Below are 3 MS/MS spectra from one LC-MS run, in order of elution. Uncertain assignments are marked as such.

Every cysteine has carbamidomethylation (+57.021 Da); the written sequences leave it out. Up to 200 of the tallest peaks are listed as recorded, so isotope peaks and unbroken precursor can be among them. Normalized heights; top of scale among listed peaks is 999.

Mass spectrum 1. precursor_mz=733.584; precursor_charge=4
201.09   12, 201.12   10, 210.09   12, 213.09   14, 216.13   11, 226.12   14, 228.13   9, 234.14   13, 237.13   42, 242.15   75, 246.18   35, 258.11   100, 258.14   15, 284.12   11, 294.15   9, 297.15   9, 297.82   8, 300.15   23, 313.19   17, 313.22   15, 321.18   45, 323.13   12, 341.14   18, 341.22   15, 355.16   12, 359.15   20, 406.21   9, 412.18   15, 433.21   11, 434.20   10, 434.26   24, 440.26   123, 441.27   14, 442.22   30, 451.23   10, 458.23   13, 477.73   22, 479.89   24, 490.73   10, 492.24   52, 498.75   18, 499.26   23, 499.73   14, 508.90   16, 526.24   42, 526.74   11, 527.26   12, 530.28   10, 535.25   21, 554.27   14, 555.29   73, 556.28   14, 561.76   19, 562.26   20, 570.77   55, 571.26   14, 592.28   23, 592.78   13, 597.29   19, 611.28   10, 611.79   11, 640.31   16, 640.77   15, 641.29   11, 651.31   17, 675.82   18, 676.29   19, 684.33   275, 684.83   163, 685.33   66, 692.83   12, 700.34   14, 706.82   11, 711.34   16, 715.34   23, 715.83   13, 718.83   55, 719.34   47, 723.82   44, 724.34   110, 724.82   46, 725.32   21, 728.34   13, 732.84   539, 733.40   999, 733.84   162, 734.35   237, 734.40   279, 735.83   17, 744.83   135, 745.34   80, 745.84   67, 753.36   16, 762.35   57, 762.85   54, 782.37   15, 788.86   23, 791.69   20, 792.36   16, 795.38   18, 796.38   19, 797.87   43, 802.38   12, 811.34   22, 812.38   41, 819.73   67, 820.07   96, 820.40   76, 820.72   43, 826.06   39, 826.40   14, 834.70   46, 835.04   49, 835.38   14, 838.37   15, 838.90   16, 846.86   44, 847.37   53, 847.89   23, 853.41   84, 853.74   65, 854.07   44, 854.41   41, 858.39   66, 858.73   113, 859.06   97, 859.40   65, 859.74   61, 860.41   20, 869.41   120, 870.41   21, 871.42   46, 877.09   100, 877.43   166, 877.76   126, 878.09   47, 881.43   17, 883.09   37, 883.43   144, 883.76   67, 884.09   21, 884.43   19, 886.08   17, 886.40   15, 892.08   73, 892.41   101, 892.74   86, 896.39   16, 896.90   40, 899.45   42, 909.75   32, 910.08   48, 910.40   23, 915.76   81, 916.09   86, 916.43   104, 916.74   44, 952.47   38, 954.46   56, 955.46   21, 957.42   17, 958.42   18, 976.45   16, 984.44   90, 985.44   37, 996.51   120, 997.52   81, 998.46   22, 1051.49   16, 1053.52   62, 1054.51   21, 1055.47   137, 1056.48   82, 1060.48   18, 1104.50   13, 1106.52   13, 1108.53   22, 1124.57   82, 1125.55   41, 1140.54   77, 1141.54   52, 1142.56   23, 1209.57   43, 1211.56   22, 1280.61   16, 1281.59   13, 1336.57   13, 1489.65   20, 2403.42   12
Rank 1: unassigned

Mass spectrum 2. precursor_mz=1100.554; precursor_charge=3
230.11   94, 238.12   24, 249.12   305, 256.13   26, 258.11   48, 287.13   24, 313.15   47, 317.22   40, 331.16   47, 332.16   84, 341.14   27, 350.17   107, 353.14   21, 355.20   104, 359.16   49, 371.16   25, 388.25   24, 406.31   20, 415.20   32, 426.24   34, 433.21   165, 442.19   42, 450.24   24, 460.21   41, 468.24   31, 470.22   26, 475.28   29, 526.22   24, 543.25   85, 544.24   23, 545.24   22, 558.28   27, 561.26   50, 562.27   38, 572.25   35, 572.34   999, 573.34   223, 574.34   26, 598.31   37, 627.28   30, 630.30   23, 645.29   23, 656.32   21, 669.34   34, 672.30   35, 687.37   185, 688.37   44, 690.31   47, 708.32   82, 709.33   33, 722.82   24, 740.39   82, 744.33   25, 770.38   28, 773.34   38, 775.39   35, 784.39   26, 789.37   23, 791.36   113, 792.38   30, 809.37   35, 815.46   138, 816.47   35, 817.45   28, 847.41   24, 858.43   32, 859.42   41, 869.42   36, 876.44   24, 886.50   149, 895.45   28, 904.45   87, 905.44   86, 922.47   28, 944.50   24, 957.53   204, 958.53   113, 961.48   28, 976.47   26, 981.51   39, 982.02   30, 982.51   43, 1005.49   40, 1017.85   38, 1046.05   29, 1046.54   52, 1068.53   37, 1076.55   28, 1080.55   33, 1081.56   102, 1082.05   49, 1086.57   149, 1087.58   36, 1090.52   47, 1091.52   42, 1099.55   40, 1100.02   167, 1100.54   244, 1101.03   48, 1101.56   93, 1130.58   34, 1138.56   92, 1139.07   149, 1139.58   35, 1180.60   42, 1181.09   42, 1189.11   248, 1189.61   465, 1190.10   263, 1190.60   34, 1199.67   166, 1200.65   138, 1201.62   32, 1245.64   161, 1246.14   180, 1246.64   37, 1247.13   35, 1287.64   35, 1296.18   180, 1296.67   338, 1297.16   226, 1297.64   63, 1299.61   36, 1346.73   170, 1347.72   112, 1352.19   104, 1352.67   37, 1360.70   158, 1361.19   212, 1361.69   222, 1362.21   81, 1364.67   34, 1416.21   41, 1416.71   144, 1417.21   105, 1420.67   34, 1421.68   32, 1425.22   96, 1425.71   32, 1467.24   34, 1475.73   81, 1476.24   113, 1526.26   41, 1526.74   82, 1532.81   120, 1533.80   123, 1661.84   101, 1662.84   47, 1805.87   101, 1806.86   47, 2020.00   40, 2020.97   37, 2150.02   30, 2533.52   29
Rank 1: TFTTQETITN(+0.98)AETAKEWFLEAAKDPSAVAK (prob. 90%)
Peak identities:
230.11 int(TQ)
238.12 int(PSA-H2O)
249.12 b2
256.13 int(PSA)
258.11 int(QE)
313.15 int(TTQ-H2O)
317.22 y3
331.16 int(TTQ)
332.16 b3-H2O
341.14 int(TQE-H2O)
350.17 b3
355.20 int(PSAV)
359.16 int(TQE)
371.16 int(DPSA)
388.25 y4
433.21 b4-H2O
460.21 int(TTQE)
475.28 y5
561.26 b5-H2O
562.27 b5-H2O M+1
572.34 y6
573.34 y6 M+1
574.34 y6 M+2
687.37 y7
688.37 y7 M+1
690.31 b6-H2O
708.32 b6
709.33 b6 M+1
791.36 b7-H2O
809.37 b7
815.46 y8
816.47 y8 M+1
886.50 y9
904.45 b8-H2O
905.44 b8-H2O M+1
922.47 b8
957.53 y10
958.53 y10 M+1
981.51 y18²⁺
1005.49 b9-H2O
1017.85 y28³⁺
1046.05 y19²⁺
1081.56 y20²⁺
1086.57 y11
1087.58 y11 M+1
1139.07 y21²⁺
1139.58 y21²⁺ M+1
1180.60 y22-H2O²⁺
1181.09 y22-NH3²⁺
1189.61 y22²⁺
1190.10 y22²⁺ M+1
1190.60 y22²⁺ M+2
1199.67 y12
1287.64 y24-H2O²⁺
1296.67 y24²⁺
1346.73 y13
1347.72 y13 M+1
1352.19 y25-H2O²⁺
1352.67 y25-NH3²⁺
1361.19 y25²⁺
1361.69 y25²⁺ M+1
1364.67 b24²⁺
1416.21 y26-H2O²⁺
1416.71 y26-NH3²⁺
1417.21 y26-NH3²⁺ M+1
1425.22 y26²⁺
1467.24 y27-NH3²⁺
1475.73 y27²⁺
1476.24 y27²⁺ M+1
1526.26 y28²⁺
1532.81 y14
1533.80 y14 M+1
1661.84 y15
1662.84 y15 M+1

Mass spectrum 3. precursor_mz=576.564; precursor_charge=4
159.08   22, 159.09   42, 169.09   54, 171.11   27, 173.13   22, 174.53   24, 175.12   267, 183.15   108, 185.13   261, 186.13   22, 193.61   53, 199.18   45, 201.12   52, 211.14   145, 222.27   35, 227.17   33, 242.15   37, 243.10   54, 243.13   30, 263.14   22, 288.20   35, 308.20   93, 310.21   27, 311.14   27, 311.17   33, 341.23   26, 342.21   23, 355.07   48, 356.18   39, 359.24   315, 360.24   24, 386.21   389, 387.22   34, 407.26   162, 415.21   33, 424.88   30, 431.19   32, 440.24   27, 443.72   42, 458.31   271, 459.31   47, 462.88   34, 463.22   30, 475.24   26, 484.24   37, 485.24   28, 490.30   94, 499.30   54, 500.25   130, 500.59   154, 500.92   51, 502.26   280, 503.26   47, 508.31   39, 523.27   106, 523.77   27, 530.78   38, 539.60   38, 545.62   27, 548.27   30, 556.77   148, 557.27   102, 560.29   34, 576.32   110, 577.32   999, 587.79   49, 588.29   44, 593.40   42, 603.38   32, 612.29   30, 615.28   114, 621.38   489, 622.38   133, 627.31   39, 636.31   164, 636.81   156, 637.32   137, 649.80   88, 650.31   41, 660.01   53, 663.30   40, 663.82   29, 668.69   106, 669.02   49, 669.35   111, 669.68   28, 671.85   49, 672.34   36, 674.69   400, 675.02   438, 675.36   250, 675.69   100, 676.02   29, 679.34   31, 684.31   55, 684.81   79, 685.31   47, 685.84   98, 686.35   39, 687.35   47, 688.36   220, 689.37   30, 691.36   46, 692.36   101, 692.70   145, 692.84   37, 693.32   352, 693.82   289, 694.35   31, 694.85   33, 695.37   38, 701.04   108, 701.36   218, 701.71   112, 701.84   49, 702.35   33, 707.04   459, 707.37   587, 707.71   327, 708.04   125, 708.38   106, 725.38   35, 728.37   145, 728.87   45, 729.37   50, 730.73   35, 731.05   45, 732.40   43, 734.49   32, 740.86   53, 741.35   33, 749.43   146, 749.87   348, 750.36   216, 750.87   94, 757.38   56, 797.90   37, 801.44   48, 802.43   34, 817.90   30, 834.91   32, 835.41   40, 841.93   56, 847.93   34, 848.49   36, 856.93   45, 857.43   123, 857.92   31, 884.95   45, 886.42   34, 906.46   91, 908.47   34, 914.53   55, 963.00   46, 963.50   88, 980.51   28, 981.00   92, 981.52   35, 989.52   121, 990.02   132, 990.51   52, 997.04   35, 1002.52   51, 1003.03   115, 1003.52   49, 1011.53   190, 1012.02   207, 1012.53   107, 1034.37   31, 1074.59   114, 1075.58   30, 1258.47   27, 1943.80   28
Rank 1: LAPPLVTLLSGEPEVQYVALR with a calcium ion in place of two protons (+37.947 Da) (unlocalised) (prob. 90%)
Peak identities:
175.12 y1
185.13 b2
186.13 b2 M+1
288.20 y2
308.20 int(PPL)
310.21 int(PLV)
341.23 y3-H2O
342.21 y3-NH3
359.24 y3
360.24 y3 M+1
407.26 int(PPLV)
458.31 y4
459.31 y4 M+1
508.31 int(PPLVT)
556.77 y9²⁺
557.27 y9²⁺ M+1
612.29 y10-H2O²⁺
621.38 y5
622.38 y5 M+1
649.80 y11²⁺
650.31 y11²⁺ M+1
684.31 y12-H2O²⁺
684.81 y12-NH3²⁺
685.31 y12-NH3²⁺ M+1
693.32 y12²⁺
693.82 y12²⁺ M+1
732.40 y6-NH3
740.86 y13-H2O²⁺
741.35 y13-NH3²⁺
749.43 y6
749.87 y13²⁺
750.36 y13²⁺ M+1
750.87 y13²⁺ M+2
797.90 y14-NH3²⁺
847.93 y15-H2O²⁺
848.49 y7
856.93 y15²⁺
906.46 y16²⁺
963.00 y17²⁺
963.50 y17²⁺ M+1
1002.52 y18-H2O²⁺
1003.03 y18-H2O²⁺ M+1
1011.53 y18²⁺
1012.02 y18²⁺ M+1
1012.53 y18²⁺ M+2

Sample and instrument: Derived from Mus musculus. Peptides were produced with trypsin as the protease. The peptide ions were fragmented by HCD; the mass spectrometer was Q Exactive Plus.